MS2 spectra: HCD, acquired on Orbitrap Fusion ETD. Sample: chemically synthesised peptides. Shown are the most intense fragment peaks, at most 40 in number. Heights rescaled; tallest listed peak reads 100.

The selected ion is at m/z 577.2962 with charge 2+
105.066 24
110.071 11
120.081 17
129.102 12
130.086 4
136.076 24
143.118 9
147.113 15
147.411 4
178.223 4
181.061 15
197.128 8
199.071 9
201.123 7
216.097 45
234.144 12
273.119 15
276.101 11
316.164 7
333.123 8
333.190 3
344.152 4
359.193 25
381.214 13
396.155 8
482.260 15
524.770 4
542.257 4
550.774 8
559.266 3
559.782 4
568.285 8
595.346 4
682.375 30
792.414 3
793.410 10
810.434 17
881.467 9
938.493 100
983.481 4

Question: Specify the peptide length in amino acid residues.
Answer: A total of 11 residues.

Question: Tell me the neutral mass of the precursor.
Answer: Applying (m/z − 1.00728) × 2 yields 1152.578 Da.

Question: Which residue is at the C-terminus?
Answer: Lysine, K.

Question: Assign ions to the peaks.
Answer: y9 = 938.493; b2 = 216.097; y6 = 682.375; F immonium = 120.081; y7 = 810.434; y1 = 147.113; b3 = 273.119; y4 = 482.260; y3 = 381.214; y1-H2O = 129.102; y2 = 234.144; y7-NH3 = 793.410; y8 = 881.467; b2-NH3 = 199.071; prec-H2O 2+ = 568.285; a4 = 316.164; int. SL = 201.123; b4 = 344.152; y10-H2O 2+ = 524.770; y5 = 595.346; y1-NH3 = 130.086

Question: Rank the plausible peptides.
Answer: SQGAQSLTFSK
Confidence in the match: 99%

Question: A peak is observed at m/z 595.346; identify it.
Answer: The peak at m/z 595.346 comes from y5, that is, the last 5 residues (LTFSK), charge 1+.